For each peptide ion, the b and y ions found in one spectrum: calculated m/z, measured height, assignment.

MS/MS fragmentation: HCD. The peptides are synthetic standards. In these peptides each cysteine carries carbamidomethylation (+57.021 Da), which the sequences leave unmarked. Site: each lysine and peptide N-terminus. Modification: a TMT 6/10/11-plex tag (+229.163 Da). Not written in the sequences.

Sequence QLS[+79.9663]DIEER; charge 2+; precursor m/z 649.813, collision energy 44
[175.119,100%] [y1]
[304.162,78%] [y2]
[358.229,58%] [b1]
[433.204,6%] [y3]
[471.313,12%] [b2]
[546.288,58%] [y4]
[661.315,4%] [y5]

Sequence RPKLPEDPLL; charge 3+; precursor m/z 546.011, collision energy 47
[132.102,27%] [y1]
[193.639,5%] [b1^2+]
[245.186,10%] [y2]
[342.239,3%] [y3]
[386.271,46%] [b1]
[420.795,19%] [b3^2+]
[477.337,22%] [b4^2+]
[483.324,8%] [b2]
[525.863,8%] [b5^2+]
[590.384,29%] [b6^2+]
[647.898,100%] [b7^2+]
[696.424,7%] [b8^2+]

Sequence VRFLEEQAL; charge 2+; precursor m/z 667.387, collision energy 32
[132.102,12%] [y1]
[203.139,17%] [y2]
[329.239,3%] [b1]
[331.198,3%] [y3]
[373.250,3%] [b4^2+]
[437.771,16%] [b5^2+]
[485.340,3%] [b2]
[502.292,40%] [b6^2+]
[566.322,100%] [b7^2+]
[601.840,66%] [b8^2+]
[745.492,1%] [b4]
[874.535,3%] [b5]
[1003.577,5%] [b6]
[1131.636,5%] [b7]
[1202.673,2%] [b8]